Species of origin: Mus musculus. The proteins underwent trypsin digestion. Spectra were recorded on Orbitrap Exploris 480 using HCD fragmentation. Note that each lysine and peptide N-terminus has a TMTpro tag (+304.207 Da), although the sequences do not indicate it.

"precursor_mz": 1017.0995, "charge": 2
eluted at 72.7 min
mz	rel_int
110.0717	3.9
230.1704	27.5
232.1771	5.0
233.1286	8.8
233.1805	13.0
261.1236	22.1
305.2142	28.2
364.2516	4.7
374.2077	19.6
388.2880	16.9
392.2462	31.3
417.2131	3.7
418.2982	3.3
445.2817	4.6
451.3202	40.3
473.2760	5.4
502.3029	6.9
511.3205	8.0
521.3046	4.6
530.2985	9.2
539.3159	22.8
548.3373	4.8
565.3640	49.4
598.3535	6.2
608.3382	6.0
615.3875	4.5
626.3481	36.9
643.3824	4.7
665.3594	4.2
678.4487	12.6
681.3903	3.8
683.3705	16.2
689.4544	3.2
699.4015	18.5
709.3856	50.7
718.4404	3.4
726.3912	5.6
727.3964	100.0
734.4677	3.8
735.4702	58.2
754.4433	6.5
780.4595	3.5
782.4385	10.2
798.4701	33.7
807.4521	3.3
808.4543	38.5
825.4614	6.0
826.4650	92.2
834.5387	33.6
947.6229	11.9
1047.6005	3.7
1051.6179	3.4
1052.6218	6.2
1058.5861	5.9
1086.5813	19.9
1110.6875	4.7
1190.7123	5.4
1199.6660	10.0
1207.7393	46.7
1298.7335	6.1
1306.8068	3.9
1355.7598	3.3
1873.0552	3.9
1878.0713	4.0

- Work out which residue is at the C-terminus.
  Lysine, i.e. K.

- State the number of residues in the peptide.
  13 residues long.

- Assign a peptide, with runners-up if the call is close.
  SFSTVPYIVGINK
Conf.: 99%

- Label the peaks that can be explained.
  233.1286 is int PY-CO | 261.1236 is int PY | 305.2142 is tag ion | 364.2516 is a1 | 374.2077 is int PYI | 392.2462 is b1 | 451.3202 is y1 | 473.2760 is int VPYI | 511.3205 is a2 | 521.3046 is b2-H2O | 530.2985 is int PYIVG | 539.3159 is b2 | 548.3373 is y2-NH3 | 565.3640 is y2 | 598.3535 is a3 | 608.3382 is b3-H2O | 626.3481 is b3 | 643.3824 is int PYIVGI | 678.4487 is y3 | 699.4015 is a4 | 709.3856 is b4-H2O | 718.4404 is y4-NH3 | 727.3964 is b4 | 735.4702 is y4 | 798.4701 is a5 | 808.4543 is b5-H2O | 826.4650 is b5 | 834.5387 is y5 | 947.6229 is y6 | 1058.5861 is a7 | 1086.5813 is b7 | 1110.6875 is y7 | 1190.7123 is y8-NH3 | 1199.6660 is b8 | 1207.7393 is y8 | 1298.7335 is b9 | 1306.8068 is y9 | 1355.7598 is b10

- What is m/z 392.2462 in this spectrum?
  The peak at m/z 392.2462 belongs to b1, i.e. the first residue (S), charge 1+.

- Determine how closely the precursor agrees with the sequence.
  The calculated m/z is 1017.1000, so the error is -0.5 ppm.